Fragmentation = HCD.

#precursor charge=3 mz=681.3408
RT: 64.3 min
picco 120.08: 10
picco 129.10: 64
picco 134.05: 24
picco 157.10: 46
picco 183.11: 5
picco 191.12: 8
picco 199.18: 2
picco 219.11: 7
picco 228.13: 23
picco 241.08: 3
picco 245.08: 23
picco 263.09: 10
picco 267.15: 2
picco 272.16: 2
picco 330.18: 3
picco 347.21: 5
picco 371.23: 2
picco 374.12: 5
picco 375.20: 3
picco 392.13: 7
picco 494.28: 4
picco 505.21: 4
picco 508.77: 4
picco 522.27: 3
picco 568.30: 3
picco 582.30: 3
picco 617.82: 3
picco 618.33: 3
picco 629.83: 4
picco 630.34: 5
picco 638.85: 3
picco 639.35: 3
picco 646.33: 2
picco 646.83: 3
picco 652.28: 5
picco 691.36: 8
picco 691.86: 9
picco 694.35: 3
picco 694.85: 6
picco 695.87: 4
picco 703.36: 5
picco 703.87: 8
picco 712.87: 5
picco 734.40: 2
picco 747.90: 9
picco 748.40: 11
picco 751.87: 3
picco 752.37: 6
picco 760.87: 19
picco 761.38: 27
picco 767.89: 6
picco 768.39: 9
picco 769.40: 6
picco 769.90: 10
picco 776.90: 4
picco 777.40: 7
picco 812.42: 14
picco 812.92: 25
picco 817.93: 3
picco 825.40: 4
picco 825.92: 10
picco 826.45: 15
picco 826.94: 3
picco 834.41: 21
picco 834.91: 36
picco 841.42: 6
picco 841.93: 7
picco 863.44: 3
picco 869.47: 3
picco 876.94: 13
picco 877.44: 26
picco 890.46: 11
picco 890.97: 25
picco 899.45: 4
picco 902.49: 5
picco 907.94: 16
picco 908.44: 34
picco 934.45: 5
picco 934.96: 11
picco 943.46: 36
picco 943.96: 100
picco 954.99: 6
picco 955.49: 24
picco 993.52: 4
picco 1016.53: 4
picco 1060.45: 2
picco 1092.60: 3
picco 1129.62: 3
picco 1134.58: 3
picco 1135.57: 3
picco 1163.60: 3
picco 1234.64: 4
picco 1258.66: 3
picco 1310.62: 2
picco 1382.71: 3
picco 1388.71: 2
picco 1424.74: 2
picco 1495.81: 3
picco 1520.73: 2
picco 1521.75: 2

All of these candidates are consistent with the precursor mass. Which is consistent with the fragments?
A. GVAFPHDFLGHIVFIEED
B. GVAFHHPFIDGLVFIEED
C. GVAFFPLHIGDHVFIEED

C
How many b and y ions does each candidate match? 16 for A, 16 for B and 21 for C.

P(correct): 99%
Fragment assignments:
120.08 → F immonium
129.10 → a2
134.05 → y1
157.10 → b2
228.13 → b3
245.08 → y2-H2O
263.09 → y2
347.21 → a4
374.12 → y3-H2O
375.20 → b4
392.13 → y3
494.28 → a5
505.21 → y4
522.27 → b5
646.33 → b12++
646.83 → b12++ iso1
652.28 → y5
695.87 → b13++
751.87 → y13-H2O++
760.87 → y13++
761.38 → y13++ iso1
769.40 → b14++
769.90 → b14++ iso1
825.40 → y14-H2O++
834.41 → y14++
834.91 → y14++ iso1
869.47 → b8
890.46 → b16++
907.94 → y15++
908.44 → y15++ iso1
934.45 → y16-H2O++
934.96 → y16-H2O++ iso1
943.46 → y16++
954.99 → b17++
1060.45 → y9
1520.73 → y13
1521.75 → y13 iso1